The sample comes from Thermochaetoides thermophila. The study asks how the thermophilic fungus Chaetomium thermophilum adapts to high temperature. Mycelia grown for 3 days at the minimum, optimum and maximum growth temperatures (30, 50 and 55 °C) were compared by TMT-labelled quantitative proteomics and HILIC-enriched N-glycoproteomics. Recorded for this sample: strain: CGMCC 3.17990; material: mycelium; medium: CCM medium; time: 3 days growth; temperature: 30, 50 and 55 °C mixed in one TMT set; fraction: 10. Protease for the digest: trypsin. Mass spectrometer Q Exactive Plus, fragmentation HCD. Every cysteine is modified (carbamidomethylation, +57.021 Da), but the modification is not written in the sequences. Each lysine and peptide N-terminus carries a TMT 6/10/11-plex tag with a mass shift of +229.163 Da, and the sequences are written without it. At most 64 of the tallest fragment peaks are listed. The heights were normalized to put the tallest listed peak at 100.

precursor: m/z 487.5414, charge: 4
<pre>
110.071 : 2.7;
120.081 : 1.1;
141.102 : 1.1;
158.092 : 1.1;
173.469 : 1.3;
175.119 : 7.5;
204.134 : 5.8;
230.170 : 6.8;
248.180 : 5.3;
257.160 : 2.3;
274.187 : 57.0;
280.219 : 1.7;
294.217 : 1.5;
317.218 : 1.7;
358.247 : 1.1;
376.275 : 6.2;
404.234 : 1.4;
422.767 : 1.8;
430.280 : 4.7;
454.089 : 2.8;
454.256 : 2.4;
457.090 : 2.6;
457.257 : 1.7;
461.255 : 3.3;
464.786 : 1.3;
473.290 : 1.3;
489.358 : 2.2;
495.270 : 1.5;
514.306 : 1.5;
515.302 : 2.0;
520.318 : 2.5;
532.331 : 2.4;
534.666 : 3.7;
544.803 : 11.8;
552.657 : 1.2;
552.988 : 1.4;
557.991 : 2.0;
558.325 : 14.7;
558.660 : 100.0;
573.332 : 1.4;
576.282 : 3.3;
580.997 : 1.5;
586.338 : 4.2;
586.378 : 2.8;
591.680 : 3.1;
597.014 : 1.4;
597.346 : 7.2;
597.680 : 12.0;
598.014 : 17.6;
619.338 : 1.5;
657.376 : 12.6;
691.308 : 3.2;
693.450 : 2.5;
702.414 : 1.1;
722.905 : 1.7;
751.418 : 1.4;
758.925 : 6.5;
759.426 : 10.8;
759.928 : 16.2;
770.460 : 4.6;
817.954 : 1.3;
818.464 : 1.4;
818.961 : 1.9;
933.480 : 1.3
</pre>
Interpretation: KQEEDLKDVR
Estimated probability: 0.99
Molecular formula: C76[13C]12H150N19[15N]3O26
Intensity explained: 52%
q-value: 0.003
Organism: Chaetomium thermophilum
Precursor neutral mass: 1946.136 Da
Annotation: 158.092: y1-NH3; 175.119: y1; 230.170: cleaved tag; 257.160: y2-NH3; 274.187: y2; 294.217: b1 2+; 358.247: b2 2+; 422.767: b3 2+; 430.280: y5 2+; 473.290: int(KD); 520.318: b7 3+; 544.803: b5 2+; 558.660: b8 3+; 586.378: int(DLK); 591.680: b9 3+